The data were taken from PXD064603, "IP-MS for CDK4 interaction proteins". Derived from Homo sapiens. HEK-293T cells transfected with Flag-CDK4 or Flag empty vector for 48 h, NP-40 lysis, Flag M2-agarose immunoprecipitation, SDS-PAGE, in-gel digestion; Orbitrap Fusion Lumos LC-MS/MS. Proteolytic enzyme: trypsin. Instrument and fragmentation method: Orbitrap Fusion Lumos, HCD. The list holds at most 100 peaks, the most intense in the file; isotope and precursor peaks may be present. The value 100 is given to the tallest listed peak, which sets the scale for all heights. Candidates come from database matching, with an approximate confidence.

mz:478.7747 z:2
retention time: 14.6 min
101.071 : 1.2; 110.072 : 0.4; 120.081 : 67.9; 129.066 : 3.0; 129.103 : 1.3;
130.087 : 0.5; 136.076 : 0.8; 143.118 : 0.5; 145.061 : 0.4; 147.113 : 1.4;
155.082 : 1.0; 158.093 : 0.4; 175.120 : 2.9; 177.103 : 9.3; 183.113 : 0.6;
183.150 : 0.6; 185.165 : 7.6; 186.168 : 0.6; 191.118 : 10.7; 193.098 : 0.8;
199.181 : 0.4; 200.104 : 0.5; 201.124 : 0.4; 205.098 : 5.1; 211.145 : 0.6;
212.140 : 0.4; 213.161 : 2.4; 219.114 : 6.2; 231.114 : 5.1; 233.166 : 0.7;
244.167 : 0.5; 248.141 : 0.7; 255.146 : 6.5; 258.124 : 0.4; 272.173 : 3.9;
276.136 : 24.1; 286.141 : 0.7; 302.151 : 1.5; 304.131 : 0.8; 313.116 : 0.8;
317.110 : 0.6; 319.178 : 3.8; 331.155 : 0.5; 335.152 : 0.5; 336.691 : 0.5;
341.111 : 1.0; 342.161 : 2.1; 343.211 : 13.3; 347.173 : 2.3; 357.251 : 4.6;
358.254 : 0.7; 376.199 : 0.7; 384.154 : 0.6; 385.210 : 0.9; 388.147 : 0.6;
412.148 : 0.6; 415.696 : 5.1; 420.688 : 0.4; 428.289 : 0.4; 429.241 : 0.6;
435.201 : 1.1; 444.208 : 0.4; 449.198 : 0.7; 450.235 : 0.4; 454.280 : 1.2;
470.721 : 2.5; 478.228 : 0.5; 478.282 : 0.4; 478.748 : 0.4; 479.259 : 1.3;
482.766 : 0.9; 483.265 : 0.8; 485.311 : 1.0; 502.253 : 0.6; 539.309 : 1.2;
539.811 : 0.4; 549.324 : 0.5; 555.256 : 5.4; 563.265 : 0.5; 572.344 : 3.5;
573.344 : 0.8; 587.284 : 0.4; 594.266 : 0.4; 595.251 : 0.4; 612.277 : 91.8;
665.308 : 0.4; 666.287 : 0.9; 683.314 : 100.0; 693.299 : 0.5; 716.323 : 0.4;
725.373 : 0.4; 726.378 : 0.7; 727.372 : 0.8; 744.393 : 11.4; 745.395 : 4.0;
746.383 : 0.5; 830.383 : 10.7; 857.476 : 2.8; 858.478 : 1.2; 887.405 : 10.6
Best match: VLD(+57.02)SGAPIK (low, 40%)
Neutral mass: 955.535 Da
Annotation:
744.393	y7
185.165	a2
357.251	y3
745.395	y7 isotope
572.344	y6
857.476	y8
213.161	b2
147.113	y1
129.103	y1-H2O
858.478	y8 isotope
485.311	y5
385.210	b3
573.344	y6 isotope
727.372	y7-NH3
726.378	y7-H2O
358.254	y3 isotope
186.168	a2 isotope
429.241	y8(2+)
130.087	y1-NH3
428.289	y4